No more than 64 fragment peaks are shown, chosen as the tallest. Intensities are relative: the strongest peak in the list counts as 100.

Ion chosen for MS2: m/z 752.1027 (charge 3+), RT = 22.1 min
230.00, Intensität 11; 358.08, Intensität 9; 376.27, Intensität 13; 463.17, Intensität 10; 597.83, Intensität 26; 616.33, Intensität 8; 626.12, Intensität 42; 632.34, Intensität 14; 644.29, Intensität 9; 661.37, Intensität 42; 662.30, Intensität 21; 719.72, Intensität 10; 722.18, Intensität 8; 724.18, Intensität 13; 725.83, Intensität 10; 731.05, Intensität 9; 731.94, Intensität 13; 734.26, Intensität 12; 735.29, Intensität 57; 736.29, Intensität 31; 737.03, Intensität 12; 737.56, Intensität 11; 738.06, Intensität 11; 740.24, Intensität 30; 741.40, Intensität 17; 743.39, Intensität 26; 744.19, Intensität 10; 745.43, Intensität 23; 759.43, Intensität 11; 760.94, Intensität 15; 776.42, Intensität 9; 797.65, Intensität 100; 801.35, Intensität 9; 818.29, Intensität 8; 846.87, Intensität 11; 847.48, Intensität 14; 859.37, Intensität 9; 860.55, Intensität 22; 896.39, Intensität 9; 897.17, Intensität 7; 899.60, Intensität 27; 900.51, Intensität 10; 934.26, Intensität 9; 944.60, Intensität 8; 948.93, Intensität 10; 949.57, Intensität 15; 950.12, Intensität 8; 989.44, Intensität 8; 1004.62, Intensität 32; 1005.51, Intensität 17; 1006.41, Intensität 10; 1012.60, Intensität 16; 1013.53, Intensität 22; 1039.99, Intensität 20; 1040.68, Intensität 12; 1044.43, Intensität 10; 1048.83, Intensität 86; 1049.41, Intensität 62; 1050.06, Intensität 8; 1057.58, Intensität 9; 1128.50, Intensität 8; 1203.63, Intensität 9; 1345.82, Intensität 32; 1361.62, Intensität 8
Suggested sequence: (tmt)-QVYDGTK(tmt)PMDVVSK(tmt) [confident, 99%]
Molecular formula: C92[13C]12H171N20[15N]3O29S | Theoretical neutral mass: 2253.2647 Da | Precursor mass error: +9.5 ppm | Cleavages seen: 12 of 13 | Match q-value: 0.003 | Source protein: 3'(2'),5'-bisphosphate nucleotidase CysQ (cysQ, P22255) | Location: 18-31 | Protein's organism: Escherichia coli | Measured neutral mass: 2253.286 Da | Specificity: one end was not made by the enzyme | Order not fixed by the main ion series: P8-M9
Matched peaks: 358.08 [b1] | 376.27 [y1] | 463.17 [y2] | 626.12 [b7++] | 644.29 [y4-NH3] | 661.37 [y4] | 662.30 [y4 M+1] | 731.05 [b9-H2O++] | 731.94 [y9++] | 735.29 [b4] | 736.29 [b4 M+1] | 740.24 [b9++] | 759.43 [y5-NH3] | 760.94 [y10++] | 776.42 [y5] | 797.65 [b10++] | 818.29 [y11++] | 846.87 [b11++] | 896.39 [b12++] | 899.60 [y12++] | 948.93 [y13++] | 1004.62 [y7] | 1005.51 [y7 M+1] | 1361.62 [y8]

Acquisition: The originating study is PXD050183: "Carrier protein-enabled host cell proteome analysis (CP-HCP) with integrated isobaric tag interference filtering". Taxon: Escherichia coli. Sample details: strain: DH5-alpha; material: cell lysate digest; medium: LB broth. Proteins were proteolysed with trypsin. Recorded with CID fragmentation (instrument: Orbitrap Fusion). MS2 resolution: low (0.5 m/z tolerance).